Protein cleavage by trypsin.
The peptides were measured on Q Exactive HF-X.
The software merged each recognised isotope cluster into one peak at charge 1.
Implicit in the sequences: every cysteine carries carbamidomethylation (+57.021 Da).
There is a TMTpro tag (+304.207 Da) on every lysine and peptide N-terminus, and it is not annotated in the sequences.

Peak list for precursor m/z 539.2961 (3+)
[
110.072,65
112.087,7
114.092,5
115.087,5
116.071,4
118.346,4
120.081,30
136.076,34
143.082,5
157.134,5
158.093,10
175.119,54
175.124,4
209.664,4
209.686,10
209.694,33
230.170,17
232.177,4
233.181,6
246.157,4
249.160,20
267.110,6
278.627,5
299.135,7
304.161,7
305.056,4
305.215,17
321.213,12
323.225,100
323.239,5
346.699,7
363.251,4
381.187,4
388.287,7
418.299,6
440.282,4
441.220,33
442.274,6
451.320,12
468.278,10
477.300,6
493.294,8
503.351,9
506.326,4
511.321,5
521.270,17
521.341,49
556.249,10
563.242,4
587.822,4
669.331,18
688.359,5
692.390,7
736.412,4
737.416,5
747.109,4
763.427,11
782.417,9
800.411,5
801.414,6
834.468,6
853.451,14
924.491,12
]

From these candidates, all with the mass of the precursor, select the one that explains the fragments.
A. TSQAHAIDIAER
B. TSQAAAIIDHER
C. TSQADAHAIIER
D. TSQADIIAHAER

Answer: B (TSQAAAIIDHER). Matched b and y fragment ions: 5 for A, 13 for B, 5 for C and 5 for D.

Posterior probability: 0.99
Fragment annotation: imm(H) 110.072 | imm(R-17) 112.087 | y1-17 158.093 | y1 175.119 | y4^2 278.627 | y2 304.161 | cleaved tag 305.215 | y3 441.220 | b2 493.294 | y4 556.249 | y5 669.331 | b4 692.390 | b5 763.427 | y6 782.417 | b6 834.468 | y7 853.451 | y8 924.491